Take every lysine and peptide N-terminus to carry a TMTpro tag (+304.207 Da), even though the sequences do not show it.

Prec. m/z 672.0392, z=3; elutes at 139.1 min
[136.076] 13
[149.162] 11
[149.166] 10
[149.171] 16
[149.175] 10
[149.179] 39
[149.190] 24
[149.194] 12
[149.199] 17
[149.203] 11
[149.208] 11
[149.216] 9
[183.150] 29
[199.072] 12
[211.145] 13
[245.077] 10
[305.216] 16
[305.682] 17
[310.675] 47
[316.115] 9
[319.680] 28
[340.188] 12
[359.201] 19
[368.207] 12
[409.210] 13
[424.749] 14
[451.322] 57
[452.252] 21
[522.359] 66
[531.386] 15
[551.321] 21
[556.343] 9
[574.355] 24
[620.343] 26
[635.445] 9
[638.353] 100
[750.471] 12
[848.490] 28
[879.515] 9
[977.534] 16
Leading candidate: M(ox)VSPIESAEDLAK
Match confidence: 99%
Molecular formula: C75[13C]14H150N16[15N]4O29S
Share of listed intensity explained: 56%
Backbone bonds with an ion: 10 of 12
Ion assignments:
- 183.150: int(PI-CO)
- 211.145: int(PI)
- 245.077: int(ED)
- 305.216: cleaved tag
- 316.115: int(AED)
- 340.188: int(PIE)
- 451.322: y1
- 452.252: b1
- 522.359: y2
- 551.321: b2
- 574.355: b3-CH4SO
- 620.343: b3-H2O
- 635.445: y3
- 638.353: b3
- 750.471: y4
- 848.490: b5
- 879.515: y5
- 977.534: b6

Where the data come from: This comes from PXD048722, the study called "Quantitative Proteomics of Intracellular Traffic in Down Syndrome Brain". Source organism: Mus musculus. Experimental condition: strain: Ts65Dn x B6C3F1 offspring; material: cerebral cortex synaptic fraction; extract: Triton-insoluble synaptic fraction. The digest was prepared with trypsin. Acquisition instrument: Orbitrap Fusion.